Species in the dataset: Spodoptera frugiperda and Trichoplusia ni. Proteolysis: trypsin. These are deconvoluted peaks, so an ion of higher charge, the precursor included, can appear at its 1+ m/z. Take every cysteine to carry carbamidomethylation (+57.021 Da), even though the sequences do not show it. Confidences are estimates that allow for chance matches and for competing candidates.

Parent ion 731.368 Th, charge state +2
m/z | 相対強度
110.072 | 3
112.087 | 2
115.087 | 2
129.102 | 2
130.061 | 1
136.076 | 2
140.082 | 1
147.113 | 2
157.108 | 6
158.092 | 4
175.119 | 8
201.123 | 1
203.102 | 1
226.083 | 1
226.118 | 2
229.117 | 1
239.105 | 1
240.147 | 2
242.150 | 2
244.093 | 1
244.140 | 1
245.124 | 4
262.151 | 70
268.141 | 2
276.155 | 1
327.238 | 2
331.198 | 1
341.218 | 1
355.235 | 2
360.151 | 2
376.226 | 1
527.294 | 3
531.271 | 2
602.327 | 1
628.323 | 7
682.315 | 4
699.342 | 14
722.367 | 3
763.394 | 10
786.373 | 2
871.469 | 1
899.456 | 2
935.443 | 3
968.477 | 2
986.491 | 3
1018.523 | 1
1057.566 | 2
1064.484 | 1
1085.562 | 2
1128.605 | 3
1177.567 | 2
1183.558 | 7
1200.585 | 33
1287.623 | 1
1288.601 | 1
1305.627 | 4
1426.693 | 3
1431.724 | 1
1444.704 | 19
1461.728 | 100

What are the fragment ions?
175.119 → y1+ +R
262.151 → y2+ +S
763.394 → y7+
935.443 → y9+ +GD
1064.484 → y10+ +E
1177.567 → y11+ +L
1305.627 → y12+ +Q
527.294 → b4+
699.342 → b6+ +GD
786.373 → b7+ +S
899.456 → b8+ +L
986.491 → b9+ +S
1085.562 → b10+ +V
1200.585 → b11+ +D
1287.623 → b12+ +S
157.108 → y1-H2O+
158.092 → y1-NH3+
244.140 → y2-H2O+
245.124 → y2-NH3+
360.151 → y3-NH3+
1288.601 → y12-NH3+
268.141 → b2-NH3+
682.315 → b6-NH3+
968.477 → b9-H2O+
1183.558 → b11-NH3+
871.469 → a8+
1057.566 → a10+
722.367 → parent-H2O++
1461.728 → parent+
201.123 → internal-SL
242.150 → internal-QL
112.087 → imm(R-NH3)

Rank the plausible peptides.
RQLEGDSLSVDSR - 99%

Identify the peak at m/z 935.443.
The ion observed at m/z 935.443 is y9+. It represents the last 9 residues (GDSLSVDSR), charge 1+.

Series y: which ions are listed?
y1, y2, y7, y9, y10, y11 and y12.

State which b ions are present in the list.
b4, b6, b7, b8, b9, b10, b11 and b12.